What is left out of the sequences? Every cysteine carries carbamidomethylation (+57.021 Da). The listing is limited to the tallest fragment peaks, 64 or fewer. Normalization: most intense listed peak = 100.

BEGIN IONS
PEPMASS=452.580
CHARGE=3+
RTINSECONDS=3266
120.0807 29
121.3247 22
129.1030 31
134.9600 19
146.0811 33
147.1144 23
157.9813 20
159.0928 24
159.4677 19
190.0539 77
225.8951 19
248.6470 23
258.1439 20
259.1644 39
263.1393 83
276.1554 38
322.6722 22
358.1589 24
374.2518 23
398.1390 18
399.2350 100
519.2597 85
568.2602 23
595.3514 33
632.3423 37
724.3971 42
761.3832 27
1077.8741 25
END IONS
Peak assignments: 147.11 y1 +K | 276.16 y2 +E | 519.26 y4 +GW | 632.34 y5 +L | 761.38 y6 +E | 399.24 b3 +ERL | 248.65 b4(2+) +P | 595.35 b5 +V | 724.40 b6 +E | 129.10 y1-H2O | 258.14 y2-H2O | 159.09 W immonium
Suggested sequence: ERLPVELGWEK, probability 0.99
Modifications: none
Molecular formula: C62H98N16O18
Intensity explained: 49%
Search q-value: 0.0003
Source protein: DNA, SC026 (AO090026000063, Q2UFV5)
Protein positions: 202-212
Precursor neutral mass: 1354.718 Da
Order taken from the database: E1-L3, G8-W9

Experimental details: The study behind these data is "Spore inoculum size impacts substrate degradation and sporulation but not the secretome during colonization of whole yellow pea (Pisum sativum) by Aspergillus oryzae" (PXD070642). Species listed for the study: Lathyrus oleraceus and Aspergillus oryzae RIB40. The sample: material: aqueous extract of colonized pea; time: 7 days; medium: whole yellow pea (solid-state fermentation). Peptides were generated by digestion with trypsin. Measured on Orbitrap Exploris 480.